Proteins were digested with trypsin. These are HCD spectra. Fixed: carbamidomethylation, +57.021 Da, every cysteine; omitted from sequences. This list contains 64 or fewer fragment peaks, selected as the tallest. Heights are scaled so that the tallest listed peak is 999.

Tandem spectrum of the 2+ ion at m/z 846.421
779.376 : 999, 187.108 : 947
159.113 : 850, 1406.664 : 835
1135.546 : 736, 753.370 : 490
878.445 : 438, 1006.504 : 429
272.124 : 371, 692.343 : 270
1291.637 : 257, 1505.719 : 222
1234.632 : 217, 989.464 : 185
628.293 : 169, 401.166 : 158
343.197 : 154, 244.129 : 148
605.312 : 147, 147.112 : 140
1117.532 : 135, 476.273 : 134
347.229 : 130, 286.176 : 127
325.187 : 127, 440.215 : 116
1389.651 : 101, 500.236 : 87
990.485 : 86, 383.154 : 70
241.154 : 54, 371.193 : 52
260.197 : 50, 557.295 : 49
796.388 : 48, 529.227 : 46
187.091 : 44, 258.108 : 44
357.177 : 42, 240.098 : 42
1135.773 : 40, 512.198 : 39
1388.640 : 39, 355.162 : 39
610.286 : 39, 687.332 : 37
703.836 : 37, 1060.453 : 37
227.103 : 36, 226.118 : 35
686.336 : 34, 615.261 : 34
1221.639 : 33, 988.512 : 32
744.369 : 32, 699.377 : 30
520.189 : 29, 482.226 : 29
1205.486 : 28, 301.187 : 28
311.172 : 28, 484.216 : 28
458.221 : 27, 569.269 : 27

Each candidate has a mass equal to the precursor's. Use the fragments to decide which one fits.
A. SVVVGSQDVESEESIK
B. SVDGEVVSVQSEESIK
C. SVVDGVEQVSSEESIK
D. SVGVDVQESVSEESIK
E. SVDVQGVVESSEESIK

Selected: C, SVVDGVEQVSSEESIK.

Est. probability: 0.99
Assignments: 147.112 = y1, 260.197 = y2, 347.229 = y3, 476.273 = y4, 605.312 = y5, 692.343 = y6, 779.376 = y7, 878.445 = y8, 1006.504 = y9, 1135.546 = y10, 1291.637 = y12, 1406.664 = y13, 703.836 = y13(2+), 1505.719 = y14, 753.370 = y14(2+), 187.108 = b2, 286.176 = b3, 458.221 = b5, 557.295 = b6, 686.336 = b7, 1117.532 = y10-H2O, 1388.640 = y13-H2O, 744.369 = y14-H2O(2+), 440.215 = b5-H2O, 796.388 = b8-H2O, 159.113 = a2, 240.098 = int. EQ-H2O, 258.108 = int. EQ, 272.124 = int. VDG, 357.177 = int. VEQ, 371.193 = int. VVDG, 401.166 = int. DGVE